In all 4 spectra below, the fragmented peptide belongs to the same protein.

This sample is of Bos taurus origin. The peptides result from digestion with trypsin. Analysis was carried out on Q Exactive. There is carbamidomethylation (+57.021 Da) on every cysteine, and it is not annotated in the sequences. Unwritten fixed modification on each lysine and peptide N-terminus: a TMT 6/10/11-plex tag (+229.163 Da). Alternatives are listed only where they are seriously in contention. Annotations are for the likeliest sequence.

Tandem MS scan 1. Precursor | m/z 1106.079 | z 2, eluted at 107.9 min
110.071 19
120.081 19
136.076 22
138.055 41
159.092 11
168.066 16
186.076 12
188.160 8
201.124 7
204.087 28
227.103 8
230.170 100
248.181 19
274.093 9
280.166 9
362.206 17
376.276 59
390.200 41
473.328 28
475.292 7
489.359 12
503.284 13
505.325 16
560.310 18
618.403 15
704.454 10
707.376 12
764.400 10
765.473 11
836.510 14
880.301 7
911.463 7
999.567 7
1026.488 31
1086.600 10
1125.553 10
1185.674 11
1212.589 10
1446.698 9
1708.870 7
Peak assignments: 230.170 = tag ion; 376.276 = y1; 390.200 = b1; 1026.488 = b7; 136.076 = imm Y; 120.081 = imm F; 560.310 = b3; 362.206 = a1; 505.325 = y2; 618.403 = y3; 836.510 = y5; 503.284 = b2; 707.376 = b4; 1185.674 = y8; 765.473 = y4; 1086.600 = y7; 1212.589 = b9; 764.400 = b5; 1125.553 = b8; 1446.698 = b11; 999.567 = y6; 911.463 = b6; 1708.870 = y13; 475.292 = a2
Rank 1: CLGFGFDVSYAFLEK
Probability: 0.99

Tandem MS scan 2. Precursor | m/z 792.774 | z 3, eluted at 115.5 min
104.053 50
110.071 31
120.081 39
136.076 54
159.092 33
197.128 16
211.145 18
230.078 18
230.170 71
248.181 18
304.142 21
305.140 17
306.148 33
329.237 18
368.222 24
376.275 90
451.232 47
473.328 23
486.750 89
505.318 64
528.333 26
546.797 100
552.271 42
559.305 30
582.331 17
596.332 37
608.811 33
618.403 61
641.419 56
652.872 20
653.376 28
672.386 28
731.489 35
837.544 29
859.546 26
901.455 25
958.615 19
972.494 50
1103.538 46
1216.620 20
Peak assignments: 376.275 = y1; 230.170 = tag ion; 505.318 = y2; 618.403 = y3; 972.494 = b8; 104.053 = imm M; 1103.538 = b9; 731.489 = y4; 559.305 = b4; 672.386 = b5; 859.546 = y5; 901.455 = b7; 1216.620 = b10; 958.615 = y6
Rank 1: GGTNINDAMLMAVQLLEK
Probability: 0.99

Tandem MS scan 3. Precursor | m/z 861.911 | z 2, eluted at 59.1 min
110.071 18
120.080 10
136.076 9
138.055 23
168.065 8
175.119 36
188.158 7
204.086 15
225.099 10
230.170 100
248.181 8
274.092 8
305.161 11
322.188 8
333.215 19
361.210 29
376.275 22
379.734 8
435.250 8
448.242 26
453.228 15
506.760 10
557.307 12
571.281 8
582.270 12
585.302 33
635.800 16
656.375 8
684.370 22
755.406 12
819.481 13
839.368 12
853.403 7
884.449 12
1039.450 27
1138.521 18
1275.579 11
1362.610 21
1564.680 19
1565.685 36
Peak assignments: 230.170 = tag ion; 175.119 = y1; 585.302 = b3; 361.210 = b1; 1039.450 = y8; 448.242 = b2; 684.370 = b4; 1362.610 = y11; 333.215 = a1; 110.071 = imm H; 1138.521 = y9; 635.800 = b9^2; 453.228 = y3; 839.368 = y6; 557.307 = a3; 582.270 = y4; 755.406 = b5; 884.449 = b6; 1275.579 = y10; 305.161 = y2-NH3; 506.760 = b7^2; 225.099 = internal SH; 120.080 = imm F; 656.375 = a4; 571.281 = b8^2; 322.188 = y2; 853.403 = precursor-NH3^2
Rank 1: MSHVAEQEEMFR
Probability: 0.99

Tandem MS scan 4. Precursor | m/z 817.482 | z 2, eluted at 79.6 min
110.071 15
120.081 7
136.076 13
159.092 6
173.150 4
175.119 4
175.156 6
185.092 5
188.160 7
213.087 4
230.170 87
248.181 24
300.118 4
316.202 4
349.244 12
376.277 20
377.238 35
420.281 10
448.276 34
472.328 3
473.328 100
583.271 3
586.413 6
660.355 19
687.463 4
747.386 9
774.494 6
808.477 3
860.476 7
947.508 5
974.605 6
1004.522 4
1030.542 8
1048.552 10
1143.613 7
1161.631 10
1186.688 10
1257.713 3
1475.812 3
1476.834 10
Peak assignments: 473.328 = y2; 230.170 = tag ion; 377.238 = b1; 448.276 = b2; 376.277 = y1; 660.355 = b4; 349.244 = a1; 1186.688 = y9; 1161.631 = b9; 1048.552 = b8; 420.281 = a2; 747.386 = b5; 1030.542 = b8-H2O; 120.081 = imm F; 860.476 = b6; 1143.613 = b9-H2O; 974.605 = y7; 774.494 = y5; 586.413 = y3; 185.092 = internal PD-CO; 947.508 = b7; 300.118 = internal PDS; 687.463 = y4; 213.087 = internal PD; 808.477 = precursor-H2O^2; 1257.713 = y10
Rank 1: FAPDSLSTIPK
Probability: 0.99

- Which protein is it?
  Inter-alpha-trypsin inhibitor heavy chain H4 (ITIH4, Q3T052).

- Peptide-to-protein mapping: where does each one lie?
  FAPDSLSTIPK (264-274), GGTNINDAMLMAVQLLEK (349-366), CLGFGFDVSYAFLEK (415-429), MSHVAEQEEMFR (524-535).

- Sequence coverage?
  covered=56; length=916 residues; coverage=6%